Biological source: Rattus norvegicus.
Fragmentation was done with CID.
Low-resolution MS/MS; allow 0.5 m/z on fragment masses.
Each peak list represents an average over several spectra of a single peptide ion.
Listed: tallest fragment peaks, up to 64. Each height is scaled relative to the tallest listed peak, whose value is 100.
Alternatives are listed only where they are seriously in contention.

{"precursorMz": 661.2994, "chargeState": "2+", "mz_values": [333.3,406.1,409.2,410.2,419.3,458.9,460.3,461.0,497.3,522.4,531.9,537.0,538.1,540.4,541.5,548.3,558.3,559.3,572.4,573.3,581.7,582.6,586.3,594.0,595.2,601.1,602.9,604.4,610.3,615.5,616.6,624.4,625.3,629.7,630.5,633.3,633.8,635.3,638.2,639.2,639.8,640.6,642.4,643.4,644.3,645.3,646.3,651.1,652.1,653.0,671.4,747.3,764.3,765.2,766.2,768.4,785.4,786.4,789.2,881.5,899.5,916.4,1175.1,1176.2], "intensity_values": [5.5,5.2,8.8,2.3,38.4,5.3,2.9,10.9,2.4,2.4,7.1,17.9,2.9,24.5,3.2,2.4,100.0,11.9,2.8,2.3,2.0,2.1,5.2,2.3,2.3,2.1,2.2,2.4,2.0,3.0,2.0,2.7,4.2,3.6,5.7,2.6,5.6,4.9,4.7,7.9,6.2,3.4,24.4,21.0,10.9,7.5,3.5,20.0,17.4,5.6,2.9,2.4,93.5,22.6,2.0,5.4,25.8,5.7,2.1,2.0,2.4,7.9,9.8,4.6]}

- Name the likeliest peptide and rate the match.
  1. Q(-17.03)MYMNLPQGEK (confidence 99%)

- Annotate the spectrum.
  558.3 → y5
764.3 → b6
785.4 → y7
540.4 → y9²⁺
765.2 → b6 M+1
651.1 → b5
537.0 → b4
559.3 → y5 M+1
461.0 → y4
916.4 → y8
786.4 → y7 M+1
768.4 → y7-NH3
406.1 → b3
671.4 → y6
538.1 → b4 M+1
747.3 → b6-NH3

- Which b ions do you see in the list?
  b3, b4, b5 and b6.

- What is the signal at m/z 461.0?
  That's y4 at m/z 461.0, in other words the last 4 residues (QGEK), charge 1+.

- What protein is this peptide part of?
  Glutamine synthetase (Glul, P09606), residues 15 to 25.